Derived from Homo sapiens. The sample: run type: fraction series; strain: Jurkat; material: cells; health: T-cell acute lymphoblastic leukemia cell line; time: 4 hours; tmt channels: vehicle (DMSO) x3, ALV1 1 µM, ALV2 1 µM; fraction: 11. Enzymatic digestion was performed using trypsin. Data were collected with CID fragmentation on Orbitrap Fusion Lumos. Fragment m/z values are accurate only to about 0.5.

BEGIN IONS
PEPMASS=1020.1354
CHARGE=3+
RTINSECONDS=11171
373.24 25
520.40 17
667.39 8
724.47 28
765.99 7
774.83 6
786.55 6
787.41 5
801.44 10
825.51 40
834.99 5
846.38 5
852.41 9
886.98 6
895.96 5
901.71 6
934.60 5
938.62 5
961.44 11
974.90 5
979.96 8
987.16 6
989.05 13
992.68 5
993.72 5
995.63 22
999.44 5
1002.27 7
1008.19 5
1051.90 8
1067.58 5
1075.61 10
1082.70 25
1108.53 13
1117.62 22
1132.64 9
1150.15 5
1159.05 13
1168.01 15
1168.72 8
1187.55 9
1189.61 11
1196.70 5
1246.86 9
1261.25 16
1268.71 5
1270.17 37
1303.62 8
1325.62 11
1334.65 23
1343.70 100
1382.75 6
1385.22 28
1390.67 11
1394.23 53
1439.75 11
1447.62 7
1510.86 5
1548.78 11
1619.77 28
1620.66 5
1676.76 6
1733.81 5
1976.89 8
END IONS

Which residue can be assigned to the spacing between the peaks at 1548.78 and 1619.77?
They sit 70.99 apart, and that matches alanine (A) (residue mass 71.04).

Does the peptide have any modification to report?
Yes, it is modified: a TMT 6/10/11-plex tag on the N-terminus and carbamidomethylation on C3.

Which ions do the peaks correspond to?
373.24 y3
520.40 y4
667.39 y5
724.47 y6
825.51 y7
938.62 y8
995.63 y9
1082.70 y10
1268.71 y11
1325.62 y12
1382.75 y13
1439.75 y14
1510.86 y15
834.99 y17^2
992.68 y22^2
846.38 b5
961.44 b6
1075.61 b8
1132.64 b9
1189.61 b10
1303.62 b12
1390.67 b13
1447.62 b14
1548.78 b15
774.83 b15^2
1619.77 b16
1676.76 b17
1733.81 b18
895.96 b19^2
1976.89 b20
989.05 b20^2
1117.62 b23^2
1168.01 b24^2
1196.70 b25^2
1270.17 b26^2
1343.70 b27^2
1394.23 b28^2
765.99 b15-H2O^2
801.44 b16-H2O^2
886.98 b19-H2O^2
979.96 b20-H2O^2
1108.53 b23-H2O^2
1159.05 b24-H2O^2
1187.55 b25-H2O^2
1261.25 b26-H2O^2
1334.65 b27-H2O^2
1385.22 b28-H2O^2
1620.66 b16 M+1

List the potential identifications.
[+229.1629]-NLC[+57.0215]NDDGGGGGGSGTAGGGWSGITGFFTPR (99%)

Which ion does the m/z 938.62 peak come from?
m/z 938.62 is labelled y8, which refers to the last 8 residues (ITGFFTPR), charge 1+.